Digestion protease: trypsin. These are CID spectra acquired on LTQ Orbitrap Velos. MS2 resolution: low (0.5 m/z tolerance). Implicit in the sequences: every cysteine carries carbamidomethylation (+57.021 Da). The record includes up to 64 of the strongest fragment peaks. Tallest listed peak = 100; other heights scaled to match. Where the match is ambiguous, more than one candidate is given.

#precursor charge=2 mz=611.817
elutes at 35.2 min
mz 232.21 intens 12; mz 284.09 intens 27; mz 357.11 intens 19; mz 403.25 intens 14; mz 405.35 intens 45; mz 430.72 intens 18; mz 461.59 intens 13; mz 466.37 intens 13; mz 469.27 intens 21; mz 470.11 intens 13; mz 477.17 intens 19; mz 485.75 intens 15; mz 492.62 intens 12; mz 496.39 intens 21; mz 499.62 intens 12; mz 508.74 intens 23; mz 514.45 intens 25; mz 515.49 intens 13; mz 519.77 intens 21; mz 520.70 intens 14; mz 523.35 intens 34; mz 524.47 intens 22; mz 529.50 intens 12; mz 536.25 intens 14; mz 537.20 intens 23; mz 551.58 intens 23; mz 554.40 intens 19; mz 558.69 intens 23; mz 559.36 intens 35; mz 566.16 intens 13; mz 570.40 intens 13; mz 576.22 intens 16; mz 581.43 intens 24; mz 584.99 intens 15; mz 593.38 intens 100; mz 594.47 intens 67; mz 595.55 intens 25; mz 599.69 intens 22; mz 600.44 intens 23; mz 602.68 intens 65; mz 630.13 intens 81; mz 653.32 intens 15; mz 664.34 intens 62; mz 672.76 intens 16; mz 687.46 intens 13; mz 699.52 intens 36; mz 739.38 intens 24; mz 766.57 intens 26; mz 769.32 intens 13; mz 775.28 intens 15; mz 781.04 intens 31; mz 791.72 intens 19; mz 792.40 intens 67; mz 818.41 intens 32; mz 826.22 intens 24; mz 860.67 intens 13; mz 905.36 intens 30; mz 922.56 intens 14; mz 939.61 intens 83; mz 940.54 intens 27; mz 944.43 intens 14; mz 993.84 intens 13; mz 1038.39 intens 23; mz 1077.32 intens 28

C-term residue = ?
Lysine, i.e. K.

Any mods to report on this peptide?
No reportable modification.

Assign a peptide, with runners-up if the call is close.
ALVFGAAGMSGNK
Chance of being right: 99%

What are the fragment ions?
284.09 -> b3, 403.25 -> a4, 405.35 -> y4, 519.77 -> y11(2+), 536.25 -> y5, 559.36 -> b6, 593.38 -> y6, 602.68 -> p-H2O(2+), 664.34 -> y7, 687.46 -> b8, 792.40 -> y9, 818.41 -> b9, 905.36 -> b10, 939.61 -> y10, 940.54 -> y10 isotope, 944.43 -> b11-H2O, 1038.39 -> y11

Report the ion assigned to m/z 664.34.
Peak m/z 664.34 -> y7: the last 7 residues (AGMSGNK), charge 1+.

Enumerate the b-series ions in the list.
b3, b6, b8, b9 and b10.

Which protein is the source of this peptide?
Enolase (BN1708_008548, A0A0G4N5K5), residues 1192 to 1204 (shared; other genes: 6).

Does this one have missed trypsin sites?
Missed cleavages: none.